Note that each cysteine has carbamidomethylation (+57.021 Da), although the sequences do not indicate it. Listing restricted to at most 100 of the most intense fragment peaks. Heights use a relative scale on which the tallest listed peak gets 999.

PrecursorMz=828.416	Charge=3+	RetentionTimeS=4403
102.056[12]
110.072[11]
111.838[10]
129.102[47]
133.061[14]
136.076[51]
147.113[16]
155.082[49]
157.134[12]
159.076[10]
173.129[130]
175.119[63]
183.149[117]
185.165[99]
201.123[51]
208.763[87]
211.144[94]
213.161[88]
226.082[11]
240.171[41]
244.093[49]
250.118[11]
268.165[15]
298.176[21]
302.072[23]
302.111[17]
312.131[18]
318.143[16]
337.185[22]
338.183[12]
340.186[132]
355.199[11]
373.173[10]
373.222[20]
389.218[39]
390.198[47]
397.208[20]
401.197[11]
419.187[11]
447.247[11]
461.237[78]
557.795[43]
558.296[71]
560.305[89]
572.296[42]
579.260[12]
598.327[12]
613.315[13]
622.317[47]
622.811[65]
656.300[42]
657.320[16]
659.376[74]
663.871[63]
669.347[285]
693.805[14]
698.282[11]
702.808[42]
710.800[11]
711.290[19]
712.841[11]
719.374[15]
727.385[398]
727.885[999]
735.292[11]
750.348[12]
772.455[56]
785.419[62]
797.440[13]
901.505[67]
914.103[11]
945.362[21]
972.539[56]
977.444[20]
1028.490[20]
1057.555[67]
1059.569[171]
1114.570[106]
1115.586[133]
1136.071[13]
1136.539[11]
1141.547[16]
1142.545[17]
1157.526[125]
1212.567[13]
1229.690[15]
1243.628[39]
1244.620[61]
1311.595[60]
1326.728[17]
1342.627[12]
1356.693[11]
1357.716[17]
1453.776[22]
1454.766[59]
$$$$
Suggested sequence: IVYDAGHSANEPGISAELVVANEK, probability 99%
Bond coverage: 15 of 23
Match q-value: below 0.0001
Measured neutral mass: 2482.226 Da
Peaks accounted for: [(102.056, "immonium E"), (110.072, "immonium H"), (129.102, "y(1)-H2O"), (136.076, "immonium Y"), (147.113, "y(1)"), (185.165, "a(2)"), (213.161, "b(2)"), (244.093, "int DAG"), (268.165, "int PGI"), (355.199, "int PGIS"), (373.173, "y(3)-NH3"), (390.198, "y(3)"), (397.208, "int EPGI"), (461.237, "y(4)"), (560.305, "y(5)"), (579.260, "b(11)++"), (656.300, "b(13)++"), (659.376, "y(6)"), (663.871, "y(13)++"), (712.841, "b(14)++"), (719.374, "y(14)-H2O++"), (772.455, "y(7)"), (785.419, "y(15)++"), (901.505, "y(8)"), (972.539, "y(9)"), (1028.490, "b(10)"), (1059.569, "y(10)"), (1157.526, "b(11)"), (1229.690, "y(12)"), (1311.595, "b(13)"), (1326.728, "y(13)")]

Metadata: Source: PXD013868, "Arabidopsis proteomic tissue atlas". Origin (species): Arabidopsis thaliana. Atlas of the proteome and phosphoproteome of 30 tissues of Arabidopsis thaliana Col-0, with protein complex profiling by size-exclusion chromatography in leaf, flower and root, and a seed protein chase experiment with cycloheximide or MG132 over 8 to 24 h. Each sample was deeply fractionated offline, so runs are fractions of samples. Recorded for this sample: strain: Columbia-0; genotype: wild type. Proteins were digested with trypsin. Instrument used: Q Exactive HF. Fragmentation used: HCD.